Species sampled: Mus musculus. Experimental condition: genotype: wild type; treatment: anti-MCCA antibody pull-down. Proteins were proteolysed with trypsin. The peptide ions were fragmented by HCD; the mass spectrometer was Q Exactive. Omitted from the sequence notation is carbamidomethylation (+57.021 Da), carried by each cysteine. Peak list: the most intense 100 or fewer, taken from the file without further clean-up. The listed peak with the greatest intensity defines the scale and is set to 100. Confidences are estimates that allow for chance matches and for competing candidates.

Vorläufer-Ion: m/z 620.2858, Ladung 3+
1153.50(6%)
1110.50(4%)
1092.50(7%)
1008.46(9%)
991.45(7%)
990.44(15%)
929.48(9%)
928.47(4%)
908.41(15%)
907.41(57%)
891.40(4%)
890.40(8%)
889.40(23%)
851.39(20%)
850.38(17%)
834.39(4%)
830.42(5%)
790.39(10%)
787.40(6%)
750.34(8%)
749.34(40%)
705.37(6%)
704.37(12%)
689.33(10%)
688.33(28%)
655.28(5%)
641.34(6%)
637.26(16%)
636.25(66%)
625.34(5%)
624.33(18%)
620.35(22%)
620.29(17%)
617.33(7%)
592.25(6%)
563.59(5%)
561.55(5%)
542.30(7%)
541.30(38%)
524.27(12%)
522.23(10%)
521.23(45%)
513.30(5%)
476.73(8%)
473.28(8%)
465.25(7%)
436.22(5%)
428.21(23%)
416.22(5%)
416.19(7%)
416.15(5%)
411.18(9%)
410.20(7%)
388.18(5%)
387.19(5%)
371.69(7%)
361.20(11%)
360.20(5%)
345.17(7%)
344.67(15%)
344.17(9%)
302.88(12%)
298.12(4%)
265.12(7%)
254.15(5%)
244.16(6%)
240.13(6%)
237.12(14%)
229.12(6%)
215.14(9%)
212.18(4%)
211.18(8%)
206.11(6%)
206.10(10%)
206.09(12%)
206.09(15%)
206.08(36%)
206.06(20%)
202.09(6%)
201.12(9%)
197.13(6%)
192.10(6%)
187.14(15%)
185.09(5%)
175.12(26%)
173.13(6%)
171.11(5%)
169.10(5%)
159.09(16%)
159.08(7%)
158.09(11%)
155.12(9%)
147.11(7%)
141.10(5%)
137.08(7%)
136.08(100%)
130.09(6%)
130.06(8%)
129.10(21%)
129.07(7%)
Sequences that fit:
#1 (ac)-KGTDIMYTGTLDCWR, 80%
#2 K(ac)GTDIMYTGTLDCWR, 15%
The fragments leave the site open.
Protein match: ADP/ATP translocase 2 (Slc25a5, P51881)
Residues: 245-259
Observed mass: 1857.836 Da
Explained peaks, taking the likeliest candidate: 136.08 (imm. Y), 137.08 (imm. Y 13C), 158.09 (y1-NH3), 159.08 (internal GT), 159.09 (imm. W), 171.11 (b1), 175.12 (y1), 187.14 (internal TL-CO), 197.13 (internal TL-H2O), 201.12 (internal DI-CO), 215.14 (internal TL), 229.12 (internal DI), 237.12 (internal YT-CO), 265.12 (internal YT), 344.17 (y2-NH3), 344.67 (b6 2+), 345.17 (b6 2+ 13C), 361.20 (y2), 387.19 (internal GTDI), 476.73 (b8 2+), 521.23 (y3), 522.23 (y3 13C), 636.25 (y4), 637.26 (y4 13C), 688.33 (b6), 689.33 (b6 13C), 749.34 (y5), 750.34 (y5 13C), 850.38 (y6), 851.39 (b7), 889.40 (y7-H2O), 890.40 (y7-H2O 13C), 891.40 (y7-H2O 13C2), 907.41 (y7), 908.41 (y7 13C), 990.44 (y8-H2O), 991.45 (y8-H2O 13C), 1008.46 (y8), 1092.50 (b10-H2O), 1110.50 (b10), 1153.50 (y9-H2O)